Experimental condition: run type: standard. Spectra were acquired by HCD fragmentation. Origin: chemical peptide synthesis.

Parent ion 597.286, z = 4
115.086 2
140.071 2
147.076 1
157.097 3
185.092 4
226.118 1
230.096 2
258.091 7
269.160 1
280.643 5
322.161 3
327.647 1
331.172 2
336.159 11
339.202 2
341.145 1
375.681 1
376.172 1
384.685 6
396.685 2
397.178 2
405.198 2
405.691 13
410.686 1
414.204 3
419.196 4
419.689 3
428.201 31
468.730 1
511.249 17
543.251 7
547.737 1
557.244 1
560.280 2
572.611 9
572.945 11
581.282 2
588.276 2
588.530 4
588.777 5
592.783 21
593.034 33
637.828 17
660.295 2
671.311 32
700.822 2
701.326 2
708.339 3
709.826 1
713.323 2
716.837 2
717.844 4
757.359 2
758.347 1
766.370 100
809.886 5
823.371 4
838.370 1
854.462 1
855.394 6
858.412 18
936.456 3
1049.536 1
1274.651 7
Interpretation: SSRPDQPSPC(+57.02)PQLLDSQSHHL
Confidence: secure, 99%
Other candidates: n/a
Theoretical neutral mass: 2385.1132 Da
Explained intensity: 87%
Neutral mass: 2385.115 Da
Order not shown by the fragments: S1-R3, P4-D5, P11-Q12, S16-H19, H20-L21
Assigned peaks:
269.16,y2
708.34,y6
823.37,y7
936.46,y8
468.73,y8++
1049.54,y9
1274.65,y11
637.83,y11++
717.84,y12++
766.37,y13++
511.25,y13+++
809.89,y14++
858.41,y15++
572.61,y15+++
331.17,b3
543.25,b5
671.31,b6
336.16,b6++
384.69,b7++
855.39,b8
428.20,b8++
757.36,y13-H2O++
327.65,b6-NH3++
375.68,b7-H2O++
376.17,b7-NH3++
838.37,b8-NH3
419.20,b8-H2O++
419.69,b8-NH3++
547.74,b10-H2O++
660.30,b12-H2O++
716.84,b13-H2O++
147.08,a2
592.78,prec-H2O++++
593.03,prec-NH3++++
157.10,int PS-CO
185.09,int PS
226.12,int QP
230.10,int PC(+57.02)-CO
258.09,int PC(+57.02)
339.20,int PQL
341.15,int PDQ
572.95,y15+++ isotope